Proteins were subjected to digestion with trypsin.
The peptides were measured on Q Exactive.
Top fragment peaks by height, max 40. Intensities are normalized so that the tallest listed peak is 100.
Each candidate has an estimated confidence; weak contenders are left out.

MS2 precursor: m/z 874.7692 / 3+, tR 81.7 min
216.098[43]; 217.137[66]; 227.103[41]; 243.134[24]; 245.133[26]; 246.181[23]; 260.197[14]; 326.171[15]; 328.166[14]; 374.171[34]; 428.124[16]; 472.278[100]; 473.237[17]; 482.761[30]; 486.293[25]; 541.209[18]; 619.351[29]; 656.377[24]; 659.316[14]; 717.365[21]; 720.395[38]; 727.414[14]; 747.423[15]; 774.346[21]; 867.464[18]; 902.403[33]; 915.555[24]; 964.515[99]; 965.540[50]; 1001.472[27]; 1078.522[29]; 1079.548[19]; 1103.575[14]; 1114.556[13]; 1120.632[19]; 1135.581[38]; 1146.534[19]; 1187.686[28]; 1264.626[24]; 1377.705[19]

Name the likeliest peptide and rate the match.
MLPEFVWDAGVLEGNPFTFPEVK
Confidence: 0.99
Could also be: none

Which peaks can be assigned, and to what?
472.278 → y4
964.515 → y8
217.137 → a2
227.103 → internal PE
720.395 → y6
1135.581 → y10
374.171 → internal PEF
482.761 → y8++
619.351 → y5
245.133 → b2
1264.626 → y11
243.134 → internal LE
246.181 → y2
717.365 → b6
774.346 → internal PEFVWD
1146.534 → b10
1377.705 → y12
867.464 → y7
473.237 → internal PEFV
326.171 → internal PEV
659.316 → internal PEFVW

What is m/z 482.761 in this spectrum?
m/z 482.761 is identified as y8++, representing the last 8 residues (PFTFPEVK), charge 2+.

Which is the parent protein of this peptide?
Cell filamentation protein Fic (GPY51_07805, A0A6L9JHW0), residues 35 to 57.